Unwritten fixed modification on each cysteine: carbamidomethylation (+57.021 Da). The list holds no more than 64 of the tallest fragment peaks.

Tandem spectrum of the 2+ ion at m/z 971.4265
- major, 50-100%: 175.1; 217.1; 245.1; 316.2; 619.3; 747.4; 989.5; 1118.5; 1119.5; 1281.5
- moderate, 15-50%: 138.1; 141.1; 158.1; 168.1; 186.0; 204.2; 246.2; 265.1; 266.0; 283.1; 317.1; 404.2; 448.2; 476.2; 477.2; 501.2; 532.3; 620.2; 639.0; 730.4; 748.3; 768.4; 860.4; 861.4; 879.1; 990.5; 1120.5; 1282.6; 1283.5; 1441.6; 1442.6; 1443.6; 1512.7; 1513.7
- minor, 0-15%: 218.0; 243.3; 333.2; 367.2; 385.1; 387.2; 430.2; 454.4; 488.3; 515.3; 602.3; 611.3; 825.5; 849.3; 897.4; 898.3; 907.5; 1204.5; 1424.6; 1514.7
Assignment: NAPFACYEEIQSQNDR
How sure: 0.99
Mods: only the fixed ones | Chemical formula: C81H120N24O30S | Calculated monoisotopic mass: 1940.8323 Da | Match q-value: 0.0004 | Order not shown by the fragments: N1-A2, N14-D15
Peaks accounted for: 175.1 y1+ | 404.2 y3+ | 532.3 y4+ | 619.3 y5+ | 747.4 y6+ | 860.4 y7+ | 989.5 y8+ | 1118.5 y9+ | 1281.5 y10+ | 1441.6 y11+ | 1512.7 y12+ | 879.1 y14++ | 186.0 b2+ | 283.1 b3+ | 430.2 b4+ | 501.2 b5+ | 387.2 y3-NH3+ | 515.3 y4-NH3+ | 602.3 y5-NH3+ | 730.4 y6-NH3+ | 1424.6 y11-NH3+ | 168.1 b2-H2O+ | 265.1 b3-H2O+ | 266.0 b3-NH3+ | 158.1 a2+ | 620.2 y5+ iso1 | 748.3 y6+ iso1 | 990.5 y8+ iso1 | 1282.6 y10+ iso1 | 1442.6 y11+ iso1 | 1513.7 y12+ iso1

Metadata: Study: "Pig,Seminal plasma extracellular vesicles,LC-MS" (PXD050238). The sample was sourced from Sus scrofa domesticus. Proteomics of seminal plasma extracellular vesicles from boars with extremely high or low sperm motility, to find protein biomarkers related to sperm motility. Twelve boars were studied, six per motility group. Extracellular vesicles isolated from seminal plasma by differential ultracentrifugation and 0.22 µm filtration; lysed in 8 M urea, reduced, alkylated, trypsin-digested by FASP; C18 nano-LC with 12-step separation on Orbitrap Fusion, data-dependent MS/MS. Proteins were digested with trypsin. Acquired on Orbitrap Fusion with HCD. Fragment m/z values are accurate only to about 0.5.